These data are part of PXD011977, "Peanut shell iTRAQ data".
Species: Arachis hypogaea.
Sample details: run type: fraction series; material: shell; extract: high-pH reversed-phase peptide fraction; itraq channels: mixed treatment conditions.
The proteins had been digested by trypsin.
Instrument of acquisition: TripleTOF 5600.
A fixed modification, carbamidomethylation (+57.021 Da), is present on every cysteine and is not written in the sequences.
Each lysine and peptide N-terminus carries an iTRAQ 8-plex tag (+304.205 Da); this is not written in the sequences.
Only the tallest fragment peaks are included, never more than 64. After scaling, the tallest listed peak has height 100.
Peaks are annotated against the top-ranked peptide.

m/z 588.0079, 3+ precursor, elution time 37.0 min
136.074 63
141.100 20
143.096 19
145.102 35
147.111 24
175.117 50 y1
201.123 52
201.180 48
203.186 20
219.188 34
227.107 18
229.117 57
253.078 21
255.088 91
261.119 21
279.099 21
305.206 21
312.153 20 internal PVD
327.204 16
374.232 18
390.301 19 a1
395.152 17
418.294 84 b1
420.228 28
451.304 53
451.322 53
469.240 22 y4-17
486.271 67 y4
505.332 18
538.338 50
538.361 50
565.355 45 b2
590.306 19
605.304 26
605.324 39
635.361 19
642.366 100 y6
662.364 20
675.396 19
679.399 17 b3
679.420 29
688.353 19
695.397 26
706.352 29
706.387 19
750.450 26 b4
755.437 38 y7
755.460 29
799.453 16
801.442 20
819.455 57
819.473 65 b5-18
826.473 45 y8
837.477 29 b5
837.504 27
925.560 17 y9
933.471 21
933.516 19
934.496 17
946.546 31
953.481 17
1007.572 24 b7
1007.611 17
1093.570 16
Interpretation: IFNASVALGVPVDR
How sure: 0.99
Modifications: only the fixed ones
Chemical formula: C73[13C]7H132N21[15N]O22
Monoisotopic mass: 1761.0092 Da
Precursor error: -4.1 ppm
Intensity explained: 32%
Bonds covered: 10 of 13
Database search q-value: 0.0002
Observed mass: 1761.002 Da